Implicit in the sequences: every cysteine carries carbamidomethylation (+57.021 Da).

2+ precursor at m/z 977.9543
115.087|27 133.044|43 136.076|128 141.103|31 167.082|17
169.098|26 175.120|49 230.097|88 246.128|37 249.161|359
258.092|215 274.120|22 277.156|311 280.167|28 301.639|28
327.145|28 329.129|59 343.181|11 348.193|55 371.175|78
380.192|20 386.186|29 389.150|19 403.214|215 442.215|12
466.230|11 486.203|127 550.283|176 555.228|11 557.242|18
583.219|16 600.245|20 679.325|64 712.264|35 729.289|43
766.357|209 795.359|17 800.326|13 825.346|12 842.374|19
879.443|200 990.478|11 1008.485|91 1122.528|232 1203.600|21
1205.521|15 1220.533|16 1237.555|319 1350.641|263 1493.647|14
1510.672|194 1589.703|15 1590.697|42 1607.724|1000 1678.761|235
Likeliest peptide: YIAPCLDNELSEFPMR
Assignment confidence: 0.99
Formula: C86H131N21O27S2
Theoretical neutral mass: 1953.8965 Da
Precursor mass error: -1.2 ppm
Cleavages seen: 13 of 15
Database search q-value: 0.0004
Neutral mass: 1953.894 Da
Assigned peaks:
ion	m/z
y1	175.120
y3	403.214
y4	550.283
y5	679.325
y6	766.357
y7	879.443
y8	1008.485
y9	1122.528
y10	1237.555
y11	1350.641
y12	1510.672
y13	1607.724
y14	1678.761
b2	277.156
b3	348.193
y3-17	386.186
y8-18	990.478
y10-17	1220.533
y12-17	1493.647
y13-18	1589.703
y13-17	1590.697
y13-18(2+)	795.359
a2	249.161
int. AP-28	141.103
int. AP	169.098
int. PC-28	230.097
int. CL-28	246.128
int. PC	258.092
int. CL	274.120
int. APC	329.129
int. PCL	371.175
int. CLD	389.150
int. IAPC	442.215
int. PCLD	486.203
int. PCLDN	600.245
int. PCLDNE	729.289
imm C(cam)	133.044
imm Y	136.076

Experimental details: Material from Xenopus laevis was analysed. Recorded for this sample: material: calvaria bone (frontoparietal); time: stage NF60 (metamorphic tadpole). Peptides were produced with trypsin as the protease. The mass spectrometer used for acquisition was Q Exactive HF-X. The software merged each recognised isotope cluster into one peak at charge 1.